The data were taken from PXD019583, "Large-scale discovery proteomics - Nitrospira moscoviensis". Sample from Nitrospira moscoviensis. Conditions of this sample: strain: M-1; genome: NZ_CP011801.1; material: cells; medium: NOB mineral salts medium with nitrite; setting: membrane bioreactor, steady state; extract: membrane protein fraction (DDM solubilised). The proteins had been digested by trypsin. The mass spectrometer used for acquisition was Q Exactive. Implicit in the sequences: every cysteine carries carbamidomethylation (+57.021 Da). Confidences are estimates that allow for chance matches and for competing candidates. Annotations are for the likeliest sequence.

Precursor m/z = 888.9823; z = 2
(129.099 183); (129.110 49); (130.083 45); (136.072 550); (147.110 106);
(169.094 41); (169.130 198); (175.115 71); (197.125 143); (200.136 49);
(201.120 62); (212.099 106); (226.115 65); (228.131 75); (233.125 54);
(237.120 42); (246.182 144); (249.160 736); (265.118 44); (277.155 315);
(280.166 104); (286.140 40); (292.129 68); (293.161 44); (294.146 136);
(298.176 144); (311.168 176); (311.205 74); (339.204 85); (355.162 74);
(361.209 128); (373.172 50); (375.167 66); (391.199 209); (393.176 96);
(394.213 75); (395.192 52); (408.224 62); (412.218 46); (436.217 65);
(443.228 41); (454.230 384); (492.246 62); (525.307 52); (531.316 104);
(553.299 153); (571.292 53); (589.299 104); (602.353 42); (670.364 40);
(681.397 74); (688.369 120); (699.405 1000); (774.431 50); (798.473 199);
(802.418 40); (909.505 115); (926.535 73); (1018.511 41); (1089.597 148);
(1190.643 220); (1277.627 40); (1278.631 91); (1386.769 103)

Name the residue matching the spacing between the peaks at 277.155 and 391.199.
Gap: 114.044 | Match: asparagine (N) | Residue mass: 114.043

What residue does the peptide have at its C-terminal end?
Lysine, written K.

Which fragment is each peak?
y2 +VK (246.182); y3 +D (361.209); y5 +GI (531.316); y6 +A (602.353); y7 +P (699.405); y8 +V (798.473); y9 +Q (926.535); y10 +Y (1089.597); y11 +T (1190.643); y13 +PV (1386.769); b2 +YI (277.155); b3 +N (391.199); b6 +PVT (688.369); y7-H2O (681.397); y9-NH3 (909.505); b6-H2O (670.364); a2 (249.160); internal TY (265.118); internal PVT-H2O (280.166); internal GID (286.140); internal YQ (292.129); internal PVT (298.176); internal PAGI (339.204); internal TYQ-H2O (375.167); internal TYQ (393.176); internal NPVT (412.218); internal PAGID (454.230); internal VTYQ (492.246); internal PAGIDV (553.299); internal PVTYQ (589.299)

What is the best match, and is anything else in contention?
1. YINPVTYQVPAGIDVK [0.99]

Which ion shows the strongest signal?
The annotation at m/z 699.405 is y7, which stands for the last 7 residues (PAGIDVK), charge 1+.